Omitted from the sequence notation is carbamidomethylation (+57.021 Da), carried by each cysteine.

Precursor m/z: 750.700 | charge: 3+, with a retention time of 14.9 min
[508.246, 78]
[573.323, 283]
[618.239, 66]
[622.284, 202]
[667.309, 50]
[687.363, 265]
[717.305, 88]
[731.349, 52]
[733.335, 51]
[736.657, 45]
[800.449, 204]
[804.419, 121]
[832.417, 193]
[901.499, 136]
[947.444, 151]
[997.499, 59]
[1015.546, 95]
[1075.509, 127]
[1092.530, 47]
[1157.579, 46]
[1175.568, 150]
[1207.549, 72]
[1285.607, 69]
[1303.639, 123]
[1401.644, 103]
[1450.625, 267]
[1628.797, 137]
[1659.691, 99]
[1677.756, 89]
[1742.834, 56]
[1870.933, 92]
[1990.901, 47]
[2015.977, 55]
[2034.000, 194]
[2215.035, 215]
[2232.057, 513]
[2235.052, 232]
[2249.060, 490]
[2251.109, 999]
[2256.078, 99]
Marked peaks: b4 at 508.25 | y5 at 573.32 | b5 at 622.28 | y6 at 687.36 | b12-NH3++ at 717.31 | y7 at 800.45 | b7 at 832.42 | y8 at 901.50 | b8 at 947.44 | y9 at 1015.55 | b9 at 1075.51 | y10-H2O at 1157.58 | y10 at 1175.57 | y11-H2O at 1285.61 | y11 at 1303.64 | y12-NH3 at 1401.64 | b12 at 1450.63 | y14 at 1628.80 | b14 at 1677.76 | y15 at 1742.83 | y16 at 1870.93 | y17-H2O at 2015.98 | y17 at 2034.00
Best candidate: TDYKNPIDQCNTLNPTVEK
Estimated confidence: high
Other contenders: none
Modifications: only the fixed ones
Backbone bonds with an ion: 12 of 18
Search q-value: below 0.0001
Organism: Mus musculus
Measured neutral mass: 2249.078 Da

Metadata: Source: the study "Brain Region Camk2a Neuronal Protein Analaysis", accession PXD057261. The sample was taken from Mus musculus. Sample conditions: extract: BONCAT-labelled protein enrichment (DBCO beads). Proteins were cut into peptides with trypsin. Measured on timsTOF Pro.